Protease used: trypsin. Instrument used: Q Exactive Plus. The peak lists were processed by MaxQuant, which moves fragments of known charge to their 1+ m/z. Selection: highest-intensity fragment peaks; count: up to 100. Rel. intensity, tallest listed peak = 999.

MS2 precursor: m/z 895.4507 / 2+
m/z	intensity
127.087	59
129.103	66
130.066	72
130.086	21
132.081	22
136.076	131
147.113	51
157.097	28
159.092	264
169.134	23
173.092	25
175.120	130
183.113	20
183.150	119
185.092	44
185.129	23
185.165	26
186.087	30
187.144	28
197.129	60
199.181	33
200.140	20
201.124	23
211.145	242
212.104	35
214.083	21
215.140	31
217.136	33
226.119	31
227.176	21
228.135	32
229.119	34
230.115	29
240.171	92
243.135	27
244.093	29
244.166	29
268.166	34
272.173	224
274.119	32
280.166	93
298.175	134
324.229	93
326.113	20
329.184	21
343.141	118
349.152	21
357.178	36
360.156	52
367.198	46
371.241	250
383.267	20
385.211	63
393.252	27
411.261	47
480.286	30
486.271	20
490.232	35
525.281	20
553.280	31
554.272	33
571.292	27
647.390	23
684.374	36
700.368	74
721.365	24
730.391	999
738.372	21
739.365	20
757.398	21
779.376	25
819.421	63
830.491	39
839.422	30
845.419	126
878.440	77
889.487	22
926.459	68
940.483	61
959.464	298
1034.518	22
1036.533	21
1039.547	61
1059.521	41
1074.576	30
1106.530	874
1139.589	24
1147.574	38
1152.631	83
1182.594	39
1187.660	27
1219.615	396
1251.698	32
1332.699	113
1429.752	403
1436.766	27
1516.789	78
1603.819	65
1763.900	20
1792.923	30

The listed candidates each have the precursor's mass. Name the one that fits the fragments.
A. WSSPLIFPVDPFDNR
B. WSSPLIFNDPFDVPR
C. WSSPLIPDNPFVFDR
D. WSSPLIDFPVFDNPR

B fits best. Ion types: b and y; matched: 11 for A, 16 for B, 10 for C and 11 for D.

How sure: high
Annotated peaks: 157.097 -> int. SP-CO, 159.092 -> immonium W, 169.134 -> int. VP-CO, 175.120 -> y1, 183.150 -> int. PL-CO, 185.092 -> int. SP, 197.129 -> int. VP, 199.181 -> int. LI-CO, 211.145 -> int. PL, 227.176 -> int. LI, 272.173 -> y2, 274.119 -> b2, 280.166 -> int. SPL-H2O, 298.175 -> int. SPL, 324.229 -> int. PLI, 343.141 -> b3-H2O, 360.156 -> int. DPF, 371.241 -> y3, 385.211 -> int. SSPL, 411.261 -> int. SPLI, 486.271 -> y4, 490.232 -> int. IFND, 553.280 -> b5-H2O, 571.292 -> b5, 684.374 -> b6, 700.368 -> int. PLIFND, 730.391 -> y6, 845.419 -> y7, 959.464 -> y8, 1106.530 -> y9, 1219.615 -> y10, 1332.699 -> y11, 1429.752 -> y12, 1516.789 -> y13, 1603.819 -> y14